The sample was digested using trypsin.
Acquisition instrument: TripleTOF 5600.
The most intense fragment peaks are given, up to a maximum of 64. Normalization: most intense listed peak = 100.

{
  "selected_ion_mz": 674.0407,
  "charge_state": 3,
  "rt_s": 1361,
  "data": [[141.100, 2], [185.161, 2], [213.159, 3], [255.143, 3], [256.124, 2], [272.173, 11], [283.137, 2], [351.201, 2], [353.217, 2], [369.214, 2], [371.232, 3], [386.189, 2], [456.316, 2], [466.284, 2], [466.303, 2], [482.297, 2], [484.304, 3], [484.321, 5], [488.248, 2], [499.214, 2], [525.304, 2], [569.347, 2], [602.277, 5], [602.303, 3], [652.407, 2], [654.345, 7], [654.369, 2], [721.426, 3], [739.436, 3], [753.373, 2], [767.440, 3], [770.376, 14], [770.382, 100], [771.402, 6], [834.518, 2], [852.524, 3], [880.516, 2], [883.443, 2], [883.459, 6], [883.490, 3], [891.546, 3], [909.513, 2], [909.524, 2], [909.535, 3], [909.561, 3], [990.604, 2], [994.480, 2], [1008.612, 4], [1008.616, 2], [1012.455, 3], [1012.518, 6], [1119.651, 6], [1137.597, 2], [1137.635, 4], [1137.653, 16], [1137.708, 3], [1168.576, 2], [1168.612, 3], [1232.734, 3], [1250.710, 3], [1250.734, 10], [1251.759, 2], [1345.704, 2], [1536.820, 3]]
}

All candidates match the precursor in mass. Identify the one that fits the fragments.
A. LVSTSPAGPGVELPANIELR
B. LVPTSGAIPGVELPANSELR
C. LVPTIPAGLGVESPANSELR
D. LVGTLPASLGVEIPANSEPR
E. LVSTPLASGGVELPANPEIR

D, sequence LVGTLPASLGVEIPANSEPR. The b and y ion matches total 2 for A, 2 for B, 1 for C, 18 for D and 4 for E.

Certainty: confident, 99%
Assignments:
| m/z | ion |
|---|---|
| 770.382 | y7 |
| 1137.653 | b12 |
| 272.173 | y2 |
| 1250.734 | b13 |
| 1119.651 | b12-H2O |
| 1012.518 | y9 |
| 883.459 | y8 |
| 484.321 | b5 |
| 602.277 | y5 |
| 1008.612 | b11 |
| 739.436 | b8 |
| 1536.820 | y15 |
| 1168.612 | y11 |
| 1232.734 | b13-H2O |
| 213.159 | b2 |
| 255.143 | y2-NH3 |
| 371.232 | b4 |
| 891.546 | b10-H2O |
| 909.535 | b10 |
| 852.524 | b9 |
| 721.426 | b8-H2O |
| 466.303 | b5-H2O |
| 652.407 | b7 |
| 456.316 | a5 |
| 488.248 | y4 |
| 525.304 | int. PASLGV |
| 990.604 | b11-H2O |
| 185.161 | a2 |
| 353.217 | b4-H2O |
| 834.518 | b9-H2O |
| 499.214 | int. PANSE |
| 369.214 | int. GTLP |
| 994.480 | y9-H2O |